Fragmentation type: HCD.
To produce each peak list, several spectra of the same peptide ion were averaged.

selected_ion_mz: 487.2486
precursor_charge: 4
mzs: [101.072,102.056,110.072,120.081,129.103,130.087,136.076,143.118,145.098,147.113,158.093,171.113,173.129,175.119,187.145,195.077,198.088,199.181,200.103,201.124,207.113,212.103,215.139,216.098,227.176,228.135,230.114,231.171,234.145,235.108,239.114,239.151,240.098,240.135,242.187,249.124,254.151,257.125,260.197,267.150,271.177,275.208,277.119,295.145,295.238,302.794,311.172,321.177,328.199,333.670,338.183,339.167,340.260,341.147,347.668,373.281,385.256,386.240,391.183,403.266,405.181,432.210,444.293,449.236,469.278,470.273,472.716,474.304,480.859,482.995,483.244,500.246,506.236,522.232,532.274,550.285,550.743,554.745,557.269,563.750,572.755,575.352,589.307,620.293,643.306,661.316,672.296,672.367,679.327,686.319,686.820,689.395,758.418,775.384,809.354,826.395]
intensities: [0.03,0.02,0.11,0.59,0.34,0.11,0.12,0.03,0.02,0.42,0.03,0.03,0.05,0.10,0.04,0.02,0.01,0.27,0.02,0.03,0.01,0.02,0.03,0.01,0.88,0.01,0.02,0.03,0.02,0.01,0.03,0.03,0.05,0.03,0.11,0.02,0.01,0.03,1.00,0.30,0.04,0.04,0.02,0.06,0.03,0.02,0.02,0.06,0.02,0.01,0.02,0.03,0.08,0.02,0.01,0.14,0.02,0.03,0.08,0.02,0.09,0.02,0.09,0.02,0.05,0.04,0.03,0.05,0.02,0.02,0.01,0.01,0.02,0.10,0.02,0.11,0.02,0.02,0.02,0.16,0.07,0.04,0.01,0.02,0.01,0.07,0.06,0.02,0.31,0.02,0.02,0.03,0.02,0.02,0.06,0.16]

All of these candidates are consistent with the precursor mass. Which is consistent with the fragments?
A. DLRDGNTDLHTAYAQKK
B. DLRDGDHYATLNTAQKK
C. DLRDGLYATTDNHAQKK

B. How many b and y ions match? 6 for A, 14 for B and 6 for C.

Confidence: 0.99
Fragment ions: 147.113 [y1 +K] | 275.208 [y2 +K] | 403.266 [y3 +Q] | 474.304 [y4 +A] | 575.352 [y5 +T] | 689.395 [y6 +N] | 500.246 [b4] | 557.269 [b5 +G] | 672.296 [b6 +D] | 809.354 [b7 +H] | 405.181 [b7 2+] | 522.232 [b9 2+ +YA] | 572.755 [b10 2+ +T] | 686.319 [b12 2+ +LN] | 129.103 [y1-H2O] | 130.087 [y1-NH3] | 385.256 [y3-H2O] | 386.240 [y3-NH3] | 672.367 [y6-NH3] | 563.750 [b10-H2O 2+] | 620.293 [b11-H2O 2+] | 201.124 [a2] | 482.995 [prec-NH3 4+] | 328.199 [int AQK] | 449.236 [int YATL] | 101.072 [imm(Q)] | 110.072 [imm(H)] | 136.076 [imm(Y)] | 483.244 [prec-NH3 4+ iso1] | 686.820 [b12 2+ iso1]